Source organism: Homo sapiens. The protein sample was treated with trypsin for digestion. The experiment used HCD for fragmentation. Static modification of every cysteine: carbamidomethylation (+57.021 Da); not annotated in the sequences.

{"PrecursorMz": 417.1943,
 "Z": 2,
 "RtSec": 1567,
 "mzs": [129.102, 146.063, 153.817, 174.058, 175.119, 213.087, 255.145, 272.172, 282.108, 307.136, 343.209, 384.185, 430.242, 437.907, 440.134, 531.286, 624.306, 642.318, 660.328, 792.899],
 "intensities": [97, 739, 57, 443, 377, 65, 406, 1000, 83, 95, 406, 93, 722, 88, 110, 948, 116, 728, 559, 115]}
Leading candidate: [+42.0106]-METSAPR
Confidence in the match: secure
Lower-ranked matches: none
Mods: acetylation on the N-terminus
Precursor mass error: -1.0 ppm
Protein's organism: Homo sapiens
Precursor neutral mass: 832.374 Da
Order not fixed by the main ion series: none
Explained peaks:
146.063: a1
174.058: b1
175.119: y1
255.145: y2-NH3
272.172: y2
343.209: y3
430.242: y4
531.286: y5
642.318: y6-H2O
660.328: y6